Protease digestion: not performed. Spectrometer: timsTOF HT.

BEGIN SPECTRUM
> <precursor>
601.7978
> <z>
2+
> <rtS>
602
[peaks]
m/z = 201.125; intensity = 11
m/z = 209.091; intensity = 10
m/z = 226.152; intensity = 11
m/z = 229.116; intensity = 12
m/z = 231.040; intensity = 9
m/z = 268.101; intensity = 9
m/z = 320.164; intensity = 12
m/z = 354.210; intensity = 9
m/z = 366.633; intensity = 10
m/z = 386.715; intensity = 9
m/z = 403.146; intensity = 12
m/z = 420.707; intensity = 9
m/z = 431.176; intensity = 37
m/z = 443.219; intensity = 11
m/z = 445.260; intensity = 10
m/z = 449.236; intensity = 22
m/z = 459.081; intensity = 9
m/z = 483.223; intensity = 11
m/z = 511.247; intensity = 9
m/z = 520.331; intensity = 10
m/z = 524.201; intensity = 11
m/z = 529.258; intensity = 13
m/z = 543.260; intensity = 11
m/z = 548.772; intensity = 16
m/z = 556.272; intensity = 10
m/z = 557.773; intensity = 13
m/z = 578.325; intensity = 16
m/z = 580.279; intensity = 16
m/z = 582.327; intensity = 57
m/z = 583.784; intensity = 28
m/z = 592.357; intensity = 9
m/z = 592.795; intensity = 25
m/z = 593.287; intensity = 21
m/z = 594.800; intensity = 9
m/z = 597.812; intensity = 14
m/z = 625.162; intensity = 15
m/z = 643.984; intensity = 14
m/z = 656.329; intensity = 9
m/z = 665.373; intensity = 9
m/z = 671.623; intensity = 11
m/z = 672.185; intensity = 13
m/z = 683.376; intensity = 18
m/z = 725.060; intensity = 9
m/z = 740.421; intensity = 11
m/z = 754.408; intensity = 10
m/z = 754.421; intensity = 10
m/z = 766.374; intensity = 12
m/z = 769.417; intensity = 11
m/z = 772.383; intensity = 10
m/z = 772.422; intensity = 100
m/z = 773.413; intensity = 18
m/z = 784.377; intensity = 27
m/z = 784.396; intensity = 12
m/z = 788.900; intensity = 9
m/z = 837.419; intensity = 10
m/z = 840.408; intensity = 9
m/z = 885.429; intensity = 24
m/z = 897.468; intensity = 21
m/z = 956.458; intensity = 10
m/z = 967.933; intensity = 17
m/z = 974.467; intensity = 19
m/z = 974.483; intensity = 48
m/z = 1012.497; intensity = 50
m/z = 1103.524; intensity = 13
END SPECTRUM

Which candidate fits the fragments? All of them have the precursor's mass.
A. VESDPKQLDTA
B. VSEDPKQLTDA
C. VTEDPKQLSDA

Answer: A (VESDPKQLDTA). Count the b and y ions that match: 11 for A, 8 for B and 2 for C.

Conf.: 0.99
Marked peaks: 772.422 y7, 582.327 internal-PKQLD, 1012.497 b9, 974.483 y9, 431.176 b4, 784.377 b7, 592.795 parent-H2O++, 449.236 b8++, 593.287 parent-NH3++, 897.468 b8, 683.376 internal-PKQLDT, 1103.524 y10, 529.258 y5-H2O, 229.116 b2, 766.374 b7-H2O, 543.260 y10-H2O++, 201.125 a2, 754.408 y7-H2O, 386.715 y7++, 656.329 b6